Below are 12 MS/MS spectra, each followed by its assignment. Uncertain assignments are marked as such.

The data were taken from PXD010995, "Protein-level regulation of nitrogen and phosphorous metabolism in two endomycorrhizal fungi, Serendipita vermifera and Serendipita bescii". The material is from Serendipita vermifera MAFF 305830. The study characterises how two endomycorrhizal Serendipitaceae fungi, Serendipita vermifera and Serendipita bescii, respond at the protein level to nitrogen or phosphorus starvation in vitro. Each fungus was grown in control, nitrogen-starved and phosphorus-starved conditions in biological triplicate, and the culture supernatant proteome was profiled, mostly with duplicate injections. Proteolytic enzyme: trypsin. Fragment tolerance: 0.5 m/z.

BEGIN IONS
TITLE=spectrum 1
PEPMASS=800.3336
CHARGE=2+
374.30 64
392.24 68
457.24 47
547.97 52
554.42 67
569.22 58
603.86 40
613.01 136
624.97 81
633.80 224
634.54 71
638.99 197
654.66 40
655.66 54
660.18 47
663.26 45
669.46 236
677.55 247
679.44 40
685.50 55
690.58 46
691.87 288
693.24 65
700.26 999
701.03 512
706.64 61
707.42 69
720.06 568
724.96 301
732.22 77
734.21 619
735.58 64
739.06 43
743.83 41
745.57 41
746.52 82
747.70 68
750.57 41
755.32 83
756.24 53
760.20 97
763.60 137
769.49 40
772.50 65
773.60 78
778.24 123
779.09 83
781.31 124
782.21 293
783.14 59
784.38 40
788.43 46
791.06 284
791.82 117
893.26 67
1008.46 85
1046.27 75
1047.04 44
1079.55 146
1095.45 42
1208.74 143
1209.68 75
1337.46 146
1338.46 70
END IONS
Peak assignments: {"y3": 392.24, "y5": 707.42, "y8": 1046.27, "y11^2": 700.26, "y12^2": 743.83, "b5": 554.42, "b7": 778.24, "b8": 893.26, "b9": 1079.55, "b10": 1208.74, "b11": 1337.46, "b11^2": 669.46, "b12^2": 734.21, "b7-H2O": 760.20, "b12-H2O^2": 724.96, "p-H2O^2": 791.06, "b10+i": 1209.68, "b11+i": 1338.46}
Top candidate: ISPQQSHDWEEED - 99%
Modifications: none
Observed mass: 1598.653 Da
Residues the ladder does not order: P3-Q5, S6-H7

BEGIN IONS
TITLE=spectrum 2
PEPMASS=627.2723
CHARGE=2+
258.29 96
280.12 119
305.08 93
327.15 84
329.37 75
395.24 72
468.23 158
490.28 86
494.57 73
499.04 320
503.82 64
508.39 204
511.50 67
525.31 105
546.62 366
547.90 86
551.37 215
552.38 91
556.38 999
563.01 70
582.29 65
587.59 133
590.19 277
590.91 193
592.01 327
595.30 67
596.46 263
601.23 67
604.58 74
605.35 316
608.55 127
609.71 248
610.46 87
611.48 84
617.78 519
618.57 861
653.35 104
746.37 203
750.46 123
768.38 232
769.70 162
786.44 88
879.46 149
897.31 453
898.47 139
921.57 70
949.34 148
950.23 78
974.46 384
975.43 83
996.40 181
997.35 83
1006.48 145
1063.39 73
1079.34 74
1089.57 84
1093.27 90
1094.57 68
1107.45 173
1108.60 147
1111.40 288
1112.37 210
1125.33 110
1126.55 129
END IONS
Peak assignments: no assignments
Top candidate: no reliable match
Observed mass: 1252.530 Da

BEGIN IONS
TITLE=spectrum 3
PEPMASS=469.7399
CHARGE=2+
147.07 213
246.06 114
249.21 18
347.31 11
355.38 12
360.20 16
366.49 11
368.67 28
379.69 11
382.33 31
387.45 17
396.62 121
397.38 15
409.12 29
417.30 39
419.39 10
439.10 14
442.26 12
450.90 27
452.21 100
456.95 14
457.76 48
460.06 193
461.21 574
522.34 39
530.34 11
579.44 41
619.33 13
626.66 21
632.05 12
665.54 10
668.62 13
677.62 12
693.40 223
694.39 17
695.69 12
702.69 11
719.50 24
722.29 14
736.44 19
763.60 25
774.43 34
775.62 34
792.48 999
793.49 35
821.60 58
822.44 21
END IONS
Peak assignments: {"y1": 147.07, "y2": 246.06, "y4": 417.30, "b4": 409.12, "b5": 522.34, "b6": 579.44, "b7": 693.40, "b8": 792.48, "b8^2": 396.62, "b8-H2O": 774.43, "p-H2O^2": 461.21, "b7+i": 694.39, "b8+i": 793.49}
Top candidate: HVGDLGNVQ - 99%
Modifications: none
Observed mass: 937.465 Da
Residues the ladder does not order: H1-D4

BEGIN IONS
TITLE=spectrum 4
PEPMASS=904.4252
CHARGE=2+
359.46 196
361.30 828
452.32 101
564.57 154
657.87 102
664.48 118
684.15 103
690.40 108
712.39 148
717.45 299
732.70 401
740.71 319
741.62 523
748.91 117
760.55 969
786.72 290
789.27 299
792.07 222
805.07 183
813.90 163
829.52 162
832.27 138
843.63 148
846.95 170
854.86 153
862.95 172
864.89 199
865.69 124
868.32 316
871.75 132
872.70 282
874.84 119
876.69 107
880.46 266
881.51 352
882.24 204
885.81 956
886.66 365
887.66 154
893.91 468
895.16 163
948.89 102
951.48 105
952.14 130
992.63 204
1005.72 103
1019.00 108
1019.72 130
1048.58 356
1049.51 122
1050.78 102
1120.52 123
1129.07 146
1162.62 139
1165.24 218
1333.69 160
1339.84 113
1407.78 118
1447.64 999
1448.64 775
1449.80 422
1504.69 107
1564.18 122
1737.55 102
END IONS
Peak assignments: no assignments
Top candidate: no confident match
Observed mass: 1806.836 Da

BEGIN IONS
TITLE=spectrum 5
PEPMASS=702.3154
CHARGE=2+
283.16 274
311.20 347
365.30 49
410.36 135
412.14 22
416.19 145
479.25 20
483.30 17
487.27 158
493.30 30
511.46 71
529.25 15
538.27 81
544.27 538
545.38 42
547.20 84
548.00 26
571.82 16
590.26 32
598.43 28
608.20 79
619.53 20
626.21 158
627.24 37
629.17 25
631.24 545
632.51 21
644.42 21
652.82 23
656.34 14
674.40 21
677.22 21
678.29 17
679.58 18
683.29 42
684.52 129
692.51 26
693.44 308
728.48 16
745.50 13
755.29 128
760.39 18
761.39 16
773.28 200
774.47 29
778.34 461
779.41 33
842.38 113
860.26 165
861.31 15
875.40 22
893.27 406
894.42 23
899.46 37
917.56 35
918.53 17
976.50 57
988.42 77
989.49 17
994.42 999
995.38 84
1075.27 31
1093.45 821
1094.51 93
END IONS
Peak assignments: {"y4": 416.19, "y5": 487.27, "y6": 544.27, "y7": 631.24, "y8": 778.34, "y9": 893.27, "y10": 994.42, "y11": 1093.45, "y11^2": 547.20, "b2": 311.20, "b3": 410.36, "b5": 626.21, "b6": 773.28, "b7": 860.26, "b9": 988.42, "y9-H2O": 875.40, "y10-H2O": 976.50, "y11-H2O^2": 538.27, "b4-H2O": 493.30, "b5-H2O": 608.20, "b6-H2O": 755.29, "b7-H2O": 842.38, "b8-H2O": 899.46, "a2": 283.16, "p-H2O^2": 693.44, "y6+i": 545.38, "b5+i": 627.24, "b6+i": 774.47, "y8+i": 779.41, "b7+i": 861.31, "y9+i": 894.42, "b9+i": 989.49, "y10+i": 995.38, "y11+i": 1094.51}
Top candidate: FYVTDFSGAD[Dehydrated]GSR - 55%; alternatively FYVTDFSGADGS[Dehydrated]R - 30%
Positional isomers that this scan does not fully resolve.
Observed mass: 1402.616 Da

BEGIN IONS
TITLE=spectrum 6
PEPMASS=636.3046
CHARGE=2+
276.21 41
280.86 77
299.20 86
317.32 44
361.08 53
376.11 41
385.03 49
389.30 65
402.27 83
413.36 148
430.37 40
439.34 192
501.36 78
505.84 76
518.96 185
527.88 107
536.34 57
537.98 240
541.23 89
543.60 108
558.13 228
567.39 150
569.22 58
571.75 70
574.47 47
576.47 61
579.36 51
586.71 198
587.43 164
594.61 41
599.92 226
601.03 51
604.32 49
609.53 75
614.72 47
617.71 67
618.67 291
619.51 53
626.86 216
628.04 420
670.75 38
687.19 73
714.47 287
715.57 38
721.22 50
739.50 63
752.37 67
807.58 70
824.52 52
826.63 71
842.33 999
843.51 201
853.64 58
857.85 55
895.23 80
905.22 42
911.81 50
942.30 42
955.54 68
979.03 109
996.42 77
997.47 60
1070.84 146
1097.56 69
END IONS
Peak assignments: {"y2": 276.21, "y3": 439.34, "y4": 567.39, "y5": 714.47, "y6": 842.33, "y7": 955.54, "y8": 1070.84, "b3": 317.32, "b4": 430.37, "b5": 558.13, "b8": 996.42, "b9": 1097.56, "y6-H2O": 824.52, "b3-H2O": 299.20, "b4-NH3": 413.36, "b5-NH3": 541.23, "a4": 402.27, "y5+i": 715.57, "y6+i": 843.51, "b8+i": 997.47}
Top candidate: NSN[Deamidated]IQFQYTR - 85%; alternatively N[Deamidated]SNIQFQYTR - 15%
Positional isomers that this scan does not fully resolve.
Modifications: deamidation on N3
Observed mass: 1270.595 Da
Residues the ladder does not order: N1-S2

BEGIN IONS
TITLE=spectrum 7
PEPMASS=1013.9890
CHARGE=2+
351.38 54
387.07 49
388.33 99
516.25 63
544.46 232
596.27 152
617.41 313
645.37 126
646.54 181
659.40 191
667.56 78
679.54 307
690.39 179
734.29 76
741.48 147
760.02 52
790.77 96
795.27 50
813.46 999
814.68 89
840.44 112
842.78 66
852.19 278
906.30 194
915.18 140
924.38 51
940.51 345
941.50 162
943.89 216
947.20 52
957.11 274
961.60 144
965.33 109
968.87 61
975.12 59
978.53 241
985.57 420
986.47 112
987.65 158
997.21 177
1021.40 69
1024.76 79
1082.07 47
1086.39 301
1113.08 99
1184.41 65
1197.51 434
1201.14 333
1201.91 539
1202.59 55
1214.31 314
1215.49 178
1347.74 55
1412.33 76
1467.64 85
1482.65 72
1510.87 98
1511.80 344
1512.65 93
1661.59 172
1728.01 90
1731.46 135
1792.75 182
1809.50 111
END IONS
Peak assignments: {"y6": 617.41, "y8": 813.46, "y10": 985.57, "y11": 1086.39, "y12": 1201.91, "y14": 1511.80, "y16": 1728.01, "y17^2": 915.18, "b4": 387.07, "b5": 516.25, "b11": 1214.31, "y12-NH3": 1184.41, "y13-NH3": 1347.74, "b6-H2O": 645.37, "b8-NH3": 924.38, "b11-NH3": 1197.51, "b17-NH3": 1792.75, "y10+i": 986.47, "b11+i": 1215.49, "y14+i": 1512.65}
Top candidate: TPTSEFYN[Deamidated]TGDPVAQSIAK - 99%
Modifications: deamidation on N8
Observed mass: 2025.963 Da
Residues the ladder does not order: T1-P2, F6-Y7, G10-D11, P12-V13, A14-K19

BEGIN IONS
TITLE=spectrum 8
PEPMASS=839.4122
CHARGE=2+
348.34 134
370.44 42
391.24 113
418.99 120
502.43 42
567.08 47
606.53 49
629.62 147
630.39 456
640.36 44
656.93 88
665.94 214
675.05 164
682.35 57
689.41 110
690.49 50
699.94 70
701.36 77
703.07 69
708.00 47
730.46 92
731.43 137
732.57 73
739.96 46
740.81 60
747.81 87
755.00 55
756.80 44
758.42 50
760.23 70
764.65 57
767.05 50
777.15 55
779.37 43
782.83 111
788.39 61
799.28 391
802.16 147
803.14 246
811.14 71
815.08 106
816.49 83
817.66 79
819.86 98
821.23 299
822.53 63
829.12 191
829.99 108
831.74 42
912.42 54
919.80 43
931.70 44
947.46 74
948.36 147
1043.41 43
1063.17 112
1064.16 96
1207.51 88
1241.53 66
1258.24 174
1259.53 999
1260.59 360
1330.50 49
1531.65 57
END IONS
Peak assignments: {"y5": 689.41, "y8": 948.36, "y9": 1063.17, "y11": 1259.53, "y11^2": 630.39, "y12": 1330.50, "y12^2": 665.94, "y13^2": 701.36, "y14^2": 782.83, "b3": 348.34, "b4": 418.99, "b7": 730.46, "b14": 1531.65, "y11-H2O": 1241.53, "y12-H2O^2": 656.93, "a4": 391.24, "y5+i": 690.49, "y9+i": 1064.16, "y11+i": 1260.59}
Top candidate: LYAAPVDGSDWQQ[Deamidated]VK - 40%; alternatively LYAAPVDGSDWQ[Deamidated]QVK - 35%
Positional isomers that this scan does not fully resolve.
Observed mass: 1676.810 Da

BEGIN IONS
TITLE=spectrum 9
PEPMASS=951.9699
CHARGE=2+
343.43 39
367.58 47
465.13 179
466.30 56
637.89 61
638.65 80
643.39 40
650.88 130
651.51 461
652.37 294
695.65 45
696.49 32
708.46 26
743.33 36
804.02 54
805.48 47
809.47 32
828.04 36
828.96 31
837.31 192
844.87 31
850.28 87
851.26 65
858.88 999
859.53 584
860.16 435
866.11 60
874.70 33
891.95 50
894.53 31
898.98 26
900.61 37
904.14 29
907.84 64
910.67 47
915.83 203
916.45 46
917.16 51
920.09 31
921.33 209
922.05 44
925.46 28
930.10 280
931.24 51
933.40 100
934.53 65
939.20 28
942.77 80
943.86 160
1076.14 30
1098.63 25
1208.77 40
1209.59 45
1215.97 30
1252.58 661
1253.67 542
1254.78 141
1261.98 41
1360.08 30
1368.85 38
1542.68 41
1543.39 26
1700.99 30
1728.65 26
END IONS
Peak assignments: {"y7": 805.48, "y8": 933.40, "y11": 1252.58, "y15^2": 858.88, "b6": 651.51, "b7": 708.46, "b10": 1098.63, "b16": 1728.65, "b14-H2O": 1542.68, "y15-H2O^2 or y15-NH3^2": 850.28, "p-NH3^2": 943.86, "y8+i": 934.53, "y11+i": 1253.67}
Top candidate: ADTLIDGVYQYPTTPAR, carrying a sodium ion in place of a proton (+21.982 Da) at an undetermined site - 90%
Observed mass: 1901.925 Da

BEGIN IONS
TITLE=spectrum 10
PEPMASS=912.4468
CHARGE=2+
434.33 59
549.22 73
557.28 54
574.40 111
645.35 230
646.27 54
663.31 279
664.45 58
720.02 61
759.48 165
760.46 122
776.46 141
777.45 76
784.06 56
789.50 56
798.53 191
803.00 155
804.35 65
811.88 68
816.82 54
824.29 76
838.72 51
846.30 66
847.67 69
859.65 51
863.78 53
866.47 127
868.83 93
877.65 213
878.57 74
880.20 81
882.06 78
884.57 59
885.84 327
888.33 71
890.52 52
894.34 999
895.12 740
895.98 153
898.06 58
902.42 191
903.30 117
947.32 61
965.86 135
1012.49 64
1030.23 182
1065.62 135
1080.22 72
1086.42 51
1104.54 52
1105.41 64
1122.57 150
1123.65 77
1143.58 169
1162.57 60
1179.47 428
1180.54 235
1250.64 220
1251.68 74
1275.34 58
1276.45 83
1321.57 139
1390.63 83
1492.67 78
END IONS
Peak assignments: {"y3": 434.33, "y4": 549.22, "y5": 663.31, "y6": 776.46, "y7": 877.65, "y9": 1065.62, "y10": 1122.57, "y11": 1179.47, "y12": 1250.64, "y13": 1321.57, "b6": 574.40, "b7": 645.35, "b9": 759.48, "b10": 846.30, "b11": 947.32, "b15": 1390.63, "y10-H2O": 1104.54, "y11-NH3": 1162.57, "b13-H2O": 1143.58, "y5+i": 664.45, "y6+i": 777.45, "y7+i": 878.57, "y10+i": 1123.65, "y11+i": 1180.54, "y12+i": 1251.68}
Top candidate: [Carbamidomethyl]-VSTSAAAGGSTTLNDTWK - 65%
Observed mass: 1822.879 Da

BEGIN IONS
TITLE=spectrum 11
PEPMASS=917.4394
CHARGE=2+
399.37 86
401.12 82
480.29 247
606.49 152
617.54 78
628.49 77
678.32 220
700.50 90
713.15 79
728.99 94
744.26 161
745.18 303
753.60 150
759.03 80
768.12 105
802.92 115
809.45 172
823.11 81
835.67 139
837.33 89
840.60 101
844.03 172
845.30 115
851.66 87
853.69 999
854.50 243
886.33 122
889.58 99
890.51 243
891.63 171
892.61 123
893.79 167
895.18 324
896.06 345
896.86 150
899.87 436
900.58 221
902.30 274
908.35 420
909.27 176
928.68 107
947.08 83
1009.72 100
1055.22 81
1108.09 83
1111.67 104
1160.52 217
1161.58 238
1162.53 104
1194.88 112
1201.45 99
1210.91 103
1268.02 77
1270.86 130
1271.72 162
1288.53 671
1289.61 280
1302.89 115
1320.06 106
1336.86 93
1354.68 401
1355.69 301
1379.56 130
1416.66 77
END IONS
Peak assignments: {"y3": 480.29, "y4": 617.54, "y11": 1288.53, "y12": 1416.66, "b14": 1354.68, "b8-NH3": 713.15, "p-H2O^2": 908.35, "y11+i": 1289.61, "b14+i": 1355.69}
Top candidate: SGSDAKPSLVSSTDWFK + a sodium ion in place of a proton (+21.982 Da) (site open) - 90%
Observed mass: 1832.864 Da

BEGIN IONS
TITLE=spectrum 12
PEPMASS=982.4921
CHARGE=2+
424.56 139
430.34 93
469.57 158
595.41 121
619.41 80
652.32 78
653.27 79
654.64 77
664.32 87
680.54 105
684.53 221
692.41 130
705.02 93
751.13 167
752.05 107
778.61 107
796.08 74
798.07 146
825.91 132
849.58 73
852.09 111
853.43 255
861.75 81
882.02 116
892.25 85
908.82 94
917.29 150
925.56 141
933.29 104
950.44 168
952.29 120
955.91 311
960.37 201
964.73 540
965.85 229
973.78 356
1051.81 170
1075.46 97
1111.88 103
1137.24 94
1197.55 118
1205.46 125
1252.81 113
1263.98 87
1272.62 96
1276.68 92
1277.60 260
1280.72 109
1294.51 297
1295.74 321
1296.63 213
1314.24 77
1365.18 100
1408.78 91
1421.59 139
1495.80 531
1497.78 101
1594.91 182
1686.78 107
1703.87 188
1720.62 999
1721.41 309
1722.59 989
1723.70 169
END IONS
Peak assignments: no assignments
Top candidate: no confident match
Observed mass: 1962.970 Da